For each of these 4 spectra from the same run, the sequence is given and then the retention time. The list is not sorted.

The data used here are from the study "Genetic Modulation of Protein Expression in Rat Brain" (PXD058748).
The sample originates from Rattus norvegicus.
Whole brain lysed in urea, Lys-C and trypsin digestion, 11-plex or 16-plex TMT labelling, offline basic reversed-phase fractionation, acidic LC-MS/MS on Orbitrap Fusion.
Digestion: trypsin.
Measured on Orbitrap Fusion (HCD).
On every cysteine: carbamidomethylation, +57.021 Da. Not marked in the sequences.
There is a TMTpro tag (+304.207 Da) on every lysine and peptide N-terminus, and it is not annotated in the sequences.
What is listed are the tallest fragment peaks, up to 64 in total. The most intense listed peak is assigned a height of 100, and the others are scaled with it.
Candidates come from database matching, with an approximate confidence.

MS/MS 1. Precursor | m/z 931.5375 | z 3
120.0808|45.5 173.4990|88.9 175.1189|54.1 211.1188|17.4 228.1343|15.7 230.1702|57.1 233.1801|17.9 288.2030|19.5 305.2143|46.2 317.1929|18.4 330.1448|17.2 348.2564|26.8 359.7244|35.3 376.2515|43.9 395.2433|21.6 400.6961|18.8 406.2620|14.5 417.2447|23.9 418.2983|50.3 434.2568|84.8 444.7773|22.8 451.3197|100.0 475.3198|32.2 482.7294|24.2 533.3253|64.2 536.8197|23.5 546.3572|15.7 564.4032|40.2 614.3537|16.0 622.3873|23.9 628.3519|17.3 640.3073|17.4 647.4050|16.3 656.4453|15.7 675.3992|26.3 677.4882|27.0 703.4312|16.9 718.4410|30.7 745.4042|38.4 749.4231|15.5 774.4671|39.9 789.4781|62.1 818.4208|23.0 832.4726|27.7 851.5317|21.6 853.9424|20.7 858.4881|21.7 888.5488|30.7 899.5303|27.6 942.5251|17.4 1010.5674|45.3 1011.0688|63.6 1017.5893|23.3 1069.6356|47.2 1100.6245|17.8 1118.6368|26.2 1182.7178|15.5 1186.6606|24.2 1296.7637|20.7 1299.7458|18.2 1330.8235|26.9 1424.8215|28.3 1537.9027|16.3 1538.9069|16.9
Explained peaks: b5 = 789.4781 | y1 = 175.1189 | b1 = 418.2983 | y11 = 1069.6356 | tag ion = 305.2143 | b6 = 888.5488 | b4 = 718.4410 | y14 = 1424.8215 | y9 = 899.5303 | b8 = 1118.6368 | b7 = 1017.5893 | y13 = 1296.7637 | y3 = 317.1929 | b8-H2O = 1100.6245 | b9++ = 628.3519 | y15 M+1 = 1538.9069 | b3 = 647.4050 | y15 = 1537.9027 | y6 = 656.4453 | internal-GLG = 228.1343 | y12 = 1182.7178
Putative peptide: LTQAAVETHLQNLGLGGELILAAR (99%)
tR = 95.9 min

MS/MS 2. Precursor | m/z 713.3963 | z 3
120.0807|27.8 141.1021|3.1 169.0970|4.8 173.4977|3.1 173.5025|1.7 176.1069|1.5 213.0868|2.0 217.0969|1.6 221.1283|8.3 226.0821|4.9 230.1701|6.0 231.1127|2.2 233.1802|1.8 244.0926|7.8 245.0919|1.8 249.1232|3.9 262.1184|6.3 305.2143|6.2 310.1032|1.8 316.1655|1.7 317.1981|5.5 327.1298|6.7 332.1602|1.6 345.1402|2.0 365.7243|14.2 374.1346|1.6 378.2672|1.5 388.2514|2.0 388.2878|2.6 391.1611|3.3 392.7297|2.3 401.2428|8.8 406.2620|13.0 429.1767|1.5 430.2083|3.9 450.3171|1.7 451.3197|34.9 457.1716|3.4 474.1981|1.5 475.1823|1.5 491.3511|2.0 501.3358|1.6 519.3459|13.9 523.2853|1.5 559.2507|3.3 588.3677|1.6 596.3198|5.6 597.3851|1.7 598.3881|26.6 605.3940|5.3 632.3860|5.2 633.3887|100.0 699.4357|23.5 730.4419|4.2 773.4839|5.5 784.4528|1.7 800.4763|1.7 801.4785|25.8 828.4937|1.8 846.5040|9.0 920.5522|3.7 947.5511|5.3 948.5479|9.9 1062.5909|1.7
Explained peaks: b3 = 633.3887 | y1 = 451.3197 | Imm-F = 120.0807 | y2 = 598.3881 | b5 = 801.4785 | y3 = 699.4357 | b2 = 519.3459 | b1 = 406.2620 | b6 = 948.5479 | y4 = 846.5040 | internal-TF-CO = 221.1283 | internal-NE = 244.0926 | internal-NET-H2O = 327.1298 | internal-FN = 262.1184 | tag ion = 305.2143 | a5 = 773.4839 | a3 = 605.3940 | y5 = 947.5511 | internal-NE-H2O = 226.0821 | internal-PA = 169.0970 | b4 = 730.4419 | internal-TF = 249.1232 | internal-NPAF = 430.2083 | a6 = 920.5522 | internal-FNE = 391.1611 | internal-PAFNE = 559.2507 | internal-PA-CO = 141.1021 | internal-TF-H2O = 231.1127 | internal-NET = 345.1402 | a2 = 491.3511 | y4-H2O = 828.4937 | b7 = 1062.5909 | b5-NH3 = 784.4528 | internal-PAF = 316.1655 | b2-H2O = 501.3358 | a1 = 378.2672
Putative peptide: TLNPAFNETFTFK (99%)
tR = 91.3 min

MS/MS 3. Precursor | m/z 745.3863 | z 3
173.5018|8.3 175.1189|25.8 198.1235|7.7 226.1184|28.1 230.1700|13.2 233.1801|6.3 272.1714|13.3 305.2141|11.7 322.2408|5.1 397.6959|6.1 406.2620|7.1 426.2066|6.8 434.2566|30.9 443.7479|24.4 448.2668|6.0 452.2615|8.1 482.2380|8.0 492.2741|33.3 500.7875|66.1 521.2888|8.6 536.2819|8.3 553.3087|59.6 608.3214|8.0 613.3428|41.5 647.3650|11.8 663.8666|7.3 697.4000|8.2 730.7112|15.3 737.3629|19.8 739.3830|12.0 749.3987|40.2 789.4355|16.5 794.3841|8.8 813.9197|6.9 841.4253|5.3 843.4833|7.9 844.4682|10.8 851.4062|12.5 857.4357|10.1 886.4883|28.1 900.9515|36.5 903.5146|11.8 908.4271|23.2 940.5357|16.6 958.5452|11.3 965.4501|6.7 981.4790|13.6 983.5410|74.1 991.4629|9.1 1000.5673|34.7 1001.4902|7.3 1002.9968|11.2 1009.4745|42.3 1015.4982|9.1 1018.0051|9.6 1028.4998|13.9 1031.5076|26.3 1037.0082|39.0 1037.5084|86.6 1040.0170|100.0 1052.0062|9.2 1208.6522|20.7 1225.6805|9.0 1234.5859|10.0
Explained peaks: y9-NH3 = 983.5410 | y9++ = 500.7875 | y5 = 553.3087 | b8 = 1009.4745 | y11++ = 613.3428 | y15++ = 749.3987 | y18++ = 900.9515 | y9 = 1000.5673 | y9-NH3++ = 492.2741 | b1 = 434.2566 | y8-NH3 = 886.4883 | internal-PQ = 226.1184 | y1 = 175.1189 | y8-NH3++ = 443.7479 | b7 = 908.4271 | y11-NH3 = 1208.6522 | b4 = 737.3629 | y7-NH3 = 789.4355 | a8 = 981.4790 | y2 = 272.1714 | b6 = 851.4062 | parent-H2O+++ = 739.3830 | y8 = 903.5146 | tag ion = 305.2141 | y17++ = 857.4357 | b10 = 1234.5859 | b8-H2O = 991.4629 | y11 = 1225.6805 | b5 = 794.3841 | b2 = 521.2888 | y5-NH3 = 536.2819 | y8++ = 452.2615 | b3 = 608.3214 | internal-PQ-CO = 198.1235 | y12++ = 663.8666 | a1 = 406.2620 | y16++ = 813.9197 | internal-PPPR = 448.2668 | b14++ = 841.4253
Putative peptide: ESSEGGGTPQPPPRPPSPR (99%)
tR = 19.2 min

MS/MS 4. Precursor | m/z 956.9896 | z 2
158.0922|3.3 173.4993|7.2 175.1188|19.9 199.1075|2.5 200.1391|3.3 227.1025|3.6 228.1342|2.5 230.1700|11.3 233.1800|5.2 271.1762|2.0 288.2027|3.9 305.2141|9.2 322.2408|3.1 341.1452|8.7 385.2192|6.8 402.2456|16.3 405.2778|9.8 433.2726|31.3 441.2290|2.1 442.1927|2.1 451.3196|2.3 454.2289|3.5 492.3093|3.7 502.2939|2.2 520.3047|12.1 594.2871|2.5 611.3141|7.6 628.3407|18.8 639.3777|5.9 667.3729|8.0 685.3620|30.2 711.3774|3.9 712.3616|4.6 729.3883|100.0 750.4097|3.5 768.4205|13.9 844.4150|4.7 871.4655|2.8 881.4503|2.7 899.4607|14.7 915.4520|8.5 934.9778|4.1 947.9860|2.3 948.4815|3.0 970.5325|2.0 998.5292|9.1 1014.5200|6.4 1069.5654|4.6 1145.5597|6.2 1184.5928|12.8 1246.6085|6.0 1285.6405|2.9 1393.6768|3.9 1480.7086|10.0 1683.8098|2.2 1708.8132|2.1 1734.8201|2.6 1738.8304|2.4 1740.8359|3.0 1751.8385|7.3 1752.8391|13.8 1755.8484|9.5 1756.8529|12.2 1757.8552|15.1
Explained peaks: y6 = 729.3883 | b1 = 433.2726 | y1 = 175.1188 | y5 = 628.3407 | y3 = 402.2456 | b5 = 899.4607 | b4 = 768.4205 | b8 = 1184.5928 | b2 = 520.3047 | y13 = 1480.7086 | a1 = 405.2778 | tag ion = 305.2141 | b6 = 998.5292 | internal-PEN = 341.1452 | y8 = 915.4520 | b3 = 667.3729 | y5-NH3 = 611.3141 | y3-NH3 = 385.2192 | y9 = 1014.5200 | y10 = 1145.5597 | y11 = 1246.6085 | a3 = 639.3777 | y7 = 844.4150 | b7 = 1069.5654 | y6-NH3 = 712.3616 | y6-H2O = 711.3774 | y2 = 288.2027 | y12 = 1393.6768 | a2 = 492.3093 | internal-PE = 227.1025 | internal-PENL = 454.2289 | b4-H2O = 750.4097 | y1-NH3 = 158.0922 | internal-NL-CO = 200.1391 | parent-NH3++ = 948.4815 | b9 = 1285.6405 | a5 = 871.4655 | b5-H2O = 881.4503 | internal-TP = 199.1075 | internal-NL = 228.1342 | parent-H2O++ = 947.9860 | b2-H2O = 502.2939 | internal-TPEN = 442.1927 | a6 = 970.5325 | y2-NH3 = 271.1762
Putative peptide: QSFTMVADTPENLR (99%)
tR = 64.0 min